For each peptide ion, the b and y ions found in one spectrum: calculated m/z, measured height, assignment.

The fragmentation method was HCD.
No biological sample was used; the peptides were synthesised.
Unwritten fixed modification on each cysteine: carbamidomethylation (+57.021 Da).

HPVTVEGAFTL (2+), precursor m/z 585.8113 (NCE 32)
132.1019	18	y1
233.1496	68	y2
235.1190	18	b2
332.1767	2	b6++
334.1874	5	b3
360.6874	7	b7++
396.2060	6	b8++
435.2350	4	b4
508.2766	4	y5
520.2640	8	b10++
534.3035	7	b5
663.3461	8	b6
720.3675	34	b7
791.4046	100	b8
938.4730	49	b9
1039.5208	6	b10

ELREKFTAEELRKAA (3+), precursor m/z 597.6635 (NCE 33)
145.0972	10	y3++
161.0921	30	y2
399.2350	13	b3
402.2242	33	b6++
408.7323	10	y7++
444.2509	23	y8++
452.7480	20	b7++
488.2665	10	b8++
494.7747	20	y9++
552.7878	10	b9++
558.3722	43	y5
568.3090	87	y10++
656.3726	37	b5
687.4148	60	y6
696.8777	10	y12++
751.9017	10	b12++
803.4410	17	b6
815.9492	30	b13++
816.4574	100	y7
887.4945	80	y8
988.5422	47	y9

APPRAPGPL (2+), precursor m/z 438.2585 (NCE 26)
169.0972	20	b2
229.1547	5	y2
354.2136	4	y7++
372.7112	4	b8++
383.2289	2	y4
402.7400	52	y8++
493.2881	3	b5
610.3671	2	y6
647.3624	9	b7
707.4199	100	y7
804.4727	4	y8

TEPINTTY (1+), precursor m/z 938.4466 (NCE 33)
182.0812	10	y1
231.0975	92	b2
283.1288	53	y2
328.1503	63	b3
441.2344	16	b4
498.2195	20	y4
656.3250	9	b6
708.3563	100	y6

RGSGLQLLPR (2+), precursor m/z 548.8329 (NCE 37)
175.1190	61	y1
214.1299	3	b2
236.1373	3	b5++
272.1717	52	y2
300.1666	26	b6++
301.1619	3	b3
356.7086	10	b7++
358.1833	8	b4
385.2558	12	y3
471.2674	29	b5
498.3398	16	y4
599.3260	91	b6
626.3984	16	y5
712.4100	100	b7
739.4825	7	y6
796.5040	17	y7
825.4941	90	b8
883.5359	28	y8
922.5469	17	b9
940.5574	100	y9

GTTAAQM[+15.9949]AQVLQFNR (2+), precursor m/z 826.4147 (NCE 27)
159.0764	3	b2
175.1190	16	y1
260.1241	9	b3
289.1619	35	y2
331.1612	17	b4
402.1983	22	b5
436.2303	75	y3
530.2569	11	b6
561.7899	5	y9++
564.2889	99	y4
625.8192	19	y10++
661.3377	14	y11++
677.3729	100	y5
696.8563	9	y12++
747.3801	13	y13++
748.3294	11	b8
776.4413	63	y6
876.3880	10	b9
904.4999	59	y7
975.5370	92	y8
1088.5405	12	b11
1122.5724	75	y9
1216.5990	10	b12
1250.6310	67	y10
1321.6681	48	y11
1363.6675	3	b13
1392.7052	7	y12
1493.7529	2	y13

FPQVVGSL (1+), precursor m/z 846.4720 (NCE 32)
132.1019	3	y1
219.1339	5	y2
245.1284	20	b2
276.1554	4	y3
373.1870	77	b3
375.2238	3	y4
472.2554	100	b4
474.2922	4	y5
571.3239	37	b5
628.3453	11	b6
699.4036	14	y7
715.3774	6	b7

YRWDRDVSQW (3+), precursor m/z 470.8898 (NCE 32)
205.0972	20	y1
320.1717	6	b2
389.1932	5	b5++
446.7067	100	b6++
453.2092	2	y7++
496.2408	17	b7++
539.7569	48	b8++
603.7861	53	b9++
621.2780	12	b4

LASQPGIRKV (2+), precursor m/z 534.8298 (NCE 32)
185.1284	19	b2
246.1812	2	y2
272.1605	4	b3
335.2239	12	y6++
400.2191	3	b4
402.2823	2	y3
442.7693	7	y8++
478.2878	6	y9++
572.3879	5	y5
669.4406	100	y6
797.4992	5	y7
884.5312	22	y8
955.5684	7	y9

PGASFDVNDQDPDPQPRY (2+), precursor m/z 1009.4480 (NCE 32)
155.0815	17	b2
182.0812	1	y1
226.1186	18	b3
313.1506	8	b4
435.2350	13	y3
460.2191	3	b5
563.2936	1	y4
575.2460	14	b6
660.3464	100	y5
674.3144	2	b7
872.4261	14	y7
903.3843	3	b9

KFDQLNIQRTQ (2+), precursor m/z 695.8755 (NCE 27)
147.0764	25	y1
248.1241	12	y2
276.1707	38	b2
391.1976	63	b3
404.2252	50	y3
532.2838	63	y4
572.3171	38	b9++
622.8409	50	b10++
631.8280	25	y10++
632.3402	38	b5
645.3679	38	y5
759.4108	100	y6
859.4672	12	b7
872.4948	50	y7
1000.5534	50	y8
1115.5803	75	y9
1262.6488	50	y10

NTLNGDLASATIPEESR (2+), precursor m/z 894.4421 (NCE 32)
175.1190	5	y1
216.0979	21	b2
262.1510	16	y2
329.1819	8	b3
391.1936	7	y3
443.2249	2	b4
500.2463	2	b5
520.2361	3	y4
615.2733	4	b6
617.2889	100	y5
728.3574	1	b7
730.3730	15	y6
799.3945	2	b8
831.4207	30	y7
902.4578	28	y8
989.4898	62	y9
1060.5270	53	y10
1173.6110	29	y11
1288.6379	10	y12
1345.6594	27	y13
1459.7023	33	y14
1572.7864	6	y15